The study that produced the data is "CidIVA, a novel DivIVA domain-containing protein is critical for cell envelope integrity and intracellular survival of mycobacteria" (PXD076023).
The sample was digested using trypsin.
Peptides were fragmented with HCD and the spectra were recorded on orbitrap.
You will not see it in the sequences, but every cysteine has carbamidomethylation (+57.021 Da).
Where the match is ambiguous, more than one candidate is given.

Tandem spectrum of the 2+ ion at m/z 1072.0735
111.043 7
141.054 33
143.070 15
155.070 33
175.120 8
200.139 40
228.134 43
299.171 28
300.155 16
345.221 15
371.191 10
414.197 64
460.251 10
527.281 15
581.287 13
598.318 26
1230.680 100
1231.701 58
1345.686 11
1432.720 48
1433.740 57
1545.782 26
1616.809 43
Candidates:
#1 NLADIAISDPAAFTALVDVAR (99%)
Modifications: none
Molecular formula: C95H155N25O31
Calculated mass: 2142.1321 Da
Share of listed intensity explained: 54%
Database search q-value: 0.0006
Measured neutral mass: 2142.132 Da
Ions assigned:
175.12 → y1
345.22 → y3
460.25 → y4
1230.68 → y12
228.13 → b2
299.17 → b3
414.20 → b4
527.28 → b5
598.32 → b6
581.29 → b6-17
200.14 → a2
300.16 → LAD internal
371.19 → ADIA internal